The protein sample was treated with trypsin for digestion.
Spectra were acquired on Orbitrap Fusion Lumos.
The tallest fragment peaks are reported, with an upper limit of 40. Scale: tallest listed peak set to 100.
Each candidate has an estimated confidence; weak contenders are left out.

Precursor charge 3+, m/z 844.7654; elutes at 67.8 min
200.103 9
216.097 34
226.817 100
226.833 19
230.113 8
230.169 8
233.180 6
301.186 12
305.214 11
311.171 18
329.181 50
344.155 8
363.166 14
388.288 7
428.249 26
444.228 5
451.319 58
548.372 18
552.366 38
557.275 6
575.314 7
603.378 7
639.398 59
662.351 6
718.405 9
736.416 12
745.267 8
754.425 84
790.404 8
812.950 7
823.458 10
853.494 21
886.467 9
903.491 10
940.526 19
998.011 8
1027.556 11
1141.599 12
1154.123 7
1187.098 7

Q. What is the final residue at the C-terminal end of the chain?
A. K, lysine.

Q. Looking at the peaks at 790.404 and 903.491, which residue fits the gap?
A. gap=113.087; residue=leucine or isoleucine (L/I); residue mass=113.084

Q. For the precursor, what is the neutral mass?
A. The expression (m/z − 1.00728) × 3 evaluates to 2531.274 Da.

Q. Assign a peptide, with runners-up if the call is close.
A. NTLVYAQLMQTQNSSVDSTK[TMTpro]
Est. probability: 99%

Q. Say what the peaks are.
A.
mz,ion
200.103,int(AQ)
216.097,b2
230.113,int(QT)
301.186,a3
305.214,intact tag
311.171,b3-H2O
329.181,b3
344.155,int(TQN)
363.166,int(YAQ)
428.249,b4
444.228,int(AQLM)
451.319,y1
552.366,y2
639.398,y3
662.351,b6
736.416,y4-H2O
754.425,y4
790.404,b7
853.494,y5
886.467,b8-NH3
903.491,b8
940.526,y6
1027.556,y7
1141.599,y8